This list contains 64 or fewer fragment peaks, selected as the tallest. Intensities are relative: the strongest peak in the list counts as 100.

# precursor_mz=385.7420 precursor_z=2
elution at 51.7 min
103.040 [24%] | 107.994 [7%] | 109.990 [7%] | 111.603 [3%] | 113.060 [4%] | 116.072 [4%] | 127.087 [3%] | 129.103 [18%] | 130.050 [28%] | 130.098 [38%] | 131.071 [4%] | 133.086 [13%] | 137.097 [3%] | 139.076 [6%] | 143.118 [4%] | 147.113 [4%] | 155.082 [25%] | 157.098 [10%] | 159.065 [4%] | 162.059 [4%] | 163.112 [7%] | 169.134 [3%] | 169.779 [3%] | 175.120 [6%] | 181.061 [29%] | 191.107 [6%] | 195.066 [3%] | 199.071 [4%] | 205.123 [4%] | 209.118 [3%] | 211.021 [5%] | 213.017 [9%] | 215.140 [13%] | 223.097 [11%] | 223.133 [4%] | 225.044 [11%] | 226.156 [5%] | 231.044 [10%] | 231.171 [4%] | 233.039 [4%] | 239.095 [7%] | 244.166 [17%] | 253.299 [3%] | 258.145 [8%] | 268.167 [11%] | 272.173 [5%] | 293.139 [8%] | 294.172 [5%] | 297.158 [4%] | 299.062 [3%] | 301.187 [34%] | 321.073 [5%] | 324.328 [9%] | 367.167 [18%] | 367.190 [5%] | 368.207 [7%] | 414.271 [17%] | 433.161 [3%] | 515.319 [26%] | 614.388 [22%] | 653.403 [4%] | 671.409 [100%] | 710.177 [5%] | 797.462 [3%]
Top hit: VGVTLGPK
Posterior probability: 0.99
Modified residues: none
Monoisotopic mass: 769.4698 Da
Bonds covered: 7 of 7
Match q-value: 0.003
Peptide ends: one end was not made by the enzyme
Residues whose order the peaks leave open: none
Assignments: a2 (129.103), y1 (147.113), b2 (157.098), y2-H2O (226.156), y2 (244.166), int GVT (258.145), int LGP (268.167), y3 (301.187), y4 (414.271), y5 (515.319), y6 (614.388), y7-H2O (653.403), y7 (671.409)

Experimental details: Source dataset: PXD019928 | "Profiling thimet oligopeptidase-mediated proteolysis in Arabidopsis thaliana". Species of origin: Arabidopsis thaliana. Experimental condition: strain: Col-0; material: leaf (rosette); time: 6 weeks; extract: TCA/acetone extract, SCX peptide enrichment. Proteins were digested with trypsin. The measurements were made on Q Exactive HF-X.